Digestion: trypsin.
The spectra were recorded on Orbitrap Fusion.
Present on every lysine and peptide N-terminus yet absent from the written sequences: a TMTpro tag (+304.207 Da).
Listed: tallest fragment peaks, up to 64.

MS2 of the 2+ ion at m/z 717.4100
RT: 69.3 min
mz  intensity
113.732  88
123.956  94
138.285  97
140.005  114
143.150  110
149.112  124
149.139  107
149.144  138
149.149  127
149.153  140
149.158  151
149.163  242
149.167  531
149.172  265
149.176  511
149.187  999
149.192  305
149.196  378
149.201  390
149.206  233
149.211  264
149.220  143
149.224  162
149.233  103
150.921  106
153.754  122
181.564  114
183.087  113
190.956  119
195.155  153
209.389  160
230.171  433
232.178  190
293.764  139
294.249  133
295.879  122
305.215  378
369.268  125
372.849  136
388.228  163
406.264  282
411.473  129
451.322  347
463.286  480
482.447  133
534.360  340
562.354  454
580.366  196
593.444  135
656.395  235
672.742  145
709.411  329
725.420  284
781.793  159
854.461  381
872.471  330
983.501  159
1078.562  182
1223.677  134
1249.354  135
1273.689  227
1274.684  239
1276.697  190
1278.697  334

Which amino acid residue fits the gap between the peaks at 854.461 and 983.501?
Gap 129.040: glutamate (E), residue mass 129.043.

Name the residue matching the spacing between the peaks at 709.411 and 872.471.
Taking the difference yields 163.060, in agreement with tyrosine (Y), residue mass 163.063.

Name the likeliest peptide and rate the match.
TGVYEEK, probability 99%

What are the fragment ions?
451.32 [y1], 580.37 [y2], 709.41 [y3], 872.47 [y4], 406.26 [b1], 463.29 [b2], 562.35 [b3], 725.42 [b4], 854.46 [b5], 983.50 [b6], 534.36 [a3], 305.22 [cleaved tag]

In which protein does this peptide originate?
Calnexin (Canx, P35564), residues 212 to 218.

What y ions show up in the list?
y1, y2, y3 and y4.

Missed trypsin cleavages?
Zero missed sites.

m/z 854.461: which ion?
The ion observed at m/z 854.461 is b5. It represents the first 5 residues (TGVYE), charge 1+.